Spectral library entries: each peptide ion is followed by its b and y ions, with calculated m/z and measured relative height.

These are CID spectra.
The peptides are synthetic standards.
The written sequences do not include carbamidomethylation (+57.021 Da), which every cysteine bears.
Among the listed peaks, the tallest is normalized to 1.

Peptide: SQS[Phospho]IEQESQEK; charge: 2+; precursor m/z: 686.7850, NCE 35
216.098 = 0.14 = b2 / 276.155 = 0.05 = y2 / 383.096 = 0.04 = b3 / 404.214 = 0.06 = y3 / 491.246 = 0.47 = y4 /
496.180 = 0.02 = b4 / 620.289 = 0.38 = y5 / 625.223 = 0.14 = b5 / 643.269 = 0.03 = y10²⁺ / 748.347 = 0.40 = y6 /
753.281 = 0.05 = b6 / 877.390 = 1.00 = y7 / 882.324 = 0.06 = b7 / 969.356 = 0.02 = b8 / 990.474 = 0.17 = y8 /
1097.415 = 0.04 = b9 / 1157.472 = 0.36 = y9 / 1226.457 = 0.05 = b10

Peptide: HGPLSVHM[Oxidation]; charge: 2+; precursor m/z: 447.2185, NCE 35
166.053 = 0.36 = y1 / 195.088 = 0.49 = b2 / 245.110 = 0.04 = y4²⁺ / 303.112 = 0.38 = y2 / 350.178 = 0.09 = y6²⁺ /
364.696 = 1.00 = b7²⁺ / 378.689 = 0.07 = y7²⁺ / 402.181 = 0.11 = y3 / 405.224 = 0.11 = b4 / 489.213 = 0.11 = y4 /
492.257 = 0.07 = b5 / 591.325 = 0.51 = b6 / 602.297 = 0.02 = y5 / 699.349 = 0.62 = y6 / 728.384 = 0.49 = b7 /
756.371 = 0.49 = y7

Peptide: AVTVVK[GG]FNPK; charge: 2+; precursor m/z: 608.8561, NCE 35
244.166 = 0.12 = y2 / 272.160 = 0.09 = b3 / 358.208 = 0.24 = y3 / 371.229 = 0.15 = b4 / 423.745 = 0.15 = y6²⁺ /
470.297 = 0.12 = b5 / 473.279 = 0.18 = y7²⁺ / 505.277 = 0.36 = y4 / 523.803 = 1.00 = y8²⁺ / 573.338 = 0.04 = y9²⁺ /
712.435 = 0.19 = b6 / 747.415 = 0.49 = y5 / 846.483 = 0.58 = y6 / 859.504 = 0.17 = b7 / 945.552 = 0.15 = y7 /
973.547 = 0.16 = b8 / 1046.599 = 0.16 = y8 / 1070.599 = 0.02 = b9

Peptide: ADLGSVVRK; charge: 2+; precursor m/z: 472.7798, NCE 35
147.113 = 0.06 = y1 / 187.071 = 0.04 = b2 / 294.695 = 0.01 = y5²⁺ / 300.155 = 0.02 = b3 / 303.214 = 0.04 = y2 /
323.206 = 0.04 = y6²⁺ / 357.177 = 0.03 = b4 / 379.748 = 1.00 = y7²⁺ / 399.727 = 0.02 = b8²⁺ / 402.282 = 0.07 = y3 /
437.261 = 0.10 = y8²⁺ / 444.209 = 0.05 = b5 / 501.351 = 0.06 = y4 / 588.383 = 0.10 = y5 / 645.404 = 0.24 = y6 /
758.488 = 0.04 = y7 / 798.447 = 0.25 = b8